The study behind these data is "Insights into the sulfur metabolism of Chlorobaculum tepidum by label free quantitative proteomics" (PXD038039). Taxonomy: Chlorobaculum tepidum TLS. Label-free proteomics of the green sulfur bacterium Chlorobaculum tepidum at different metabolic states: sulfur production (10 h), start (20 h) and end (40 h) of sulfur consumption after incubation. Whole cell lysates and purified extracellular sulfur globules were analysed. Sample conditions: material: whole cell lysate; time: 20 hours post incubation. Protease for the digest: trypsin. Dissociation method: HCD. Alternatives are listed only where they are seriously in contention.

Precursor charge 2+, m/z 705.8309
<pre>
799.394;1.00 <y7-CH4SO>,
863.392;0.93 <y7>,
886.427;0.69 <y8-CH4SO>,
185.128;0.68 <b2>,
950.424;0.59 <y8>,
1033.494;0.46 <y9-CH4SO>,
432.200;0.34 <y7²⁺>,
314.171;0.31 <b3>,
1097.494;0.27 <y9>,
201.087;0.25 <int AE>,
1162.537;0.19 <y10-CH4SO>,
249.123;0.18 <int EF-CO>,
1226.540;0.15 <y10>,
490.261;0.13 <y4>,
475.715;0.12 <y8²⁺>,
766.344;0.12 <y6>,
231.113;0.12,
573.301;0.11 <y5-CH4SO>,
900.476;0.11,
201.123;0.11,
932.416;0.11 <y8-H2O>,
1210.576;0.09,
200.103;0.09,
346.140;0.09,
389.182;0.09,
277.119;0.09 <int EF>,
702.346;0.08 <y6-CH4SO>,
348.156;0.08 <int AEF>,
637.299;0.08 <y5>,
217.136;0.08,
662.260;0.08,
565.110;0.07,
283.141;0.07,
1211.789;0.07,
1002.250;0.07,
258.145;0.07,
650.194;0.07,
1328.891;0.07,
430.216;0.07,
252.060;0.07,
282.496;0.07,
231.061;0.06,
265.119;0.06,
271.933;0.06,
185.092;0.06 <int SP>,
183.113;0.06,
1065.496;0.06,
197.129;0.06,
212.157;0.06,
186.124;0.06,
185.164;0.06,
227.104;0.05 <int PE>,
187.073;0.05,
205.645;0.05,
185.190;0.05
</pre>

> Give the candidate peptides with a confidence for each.
- LAEFSPEM[Oxidation]SVER (0.99)

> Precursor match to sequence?
Error -1.7 ppm vs. calculated m/z 705.8321.

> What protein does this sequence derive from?
Glutamate--tRNA ligase (gltX, Q9F724), residues 356 to 367.

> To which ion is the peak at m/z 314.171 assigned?
m/z: 314.171 | Ion: b3 | Description: the first 3 residues (LAE), charge 1+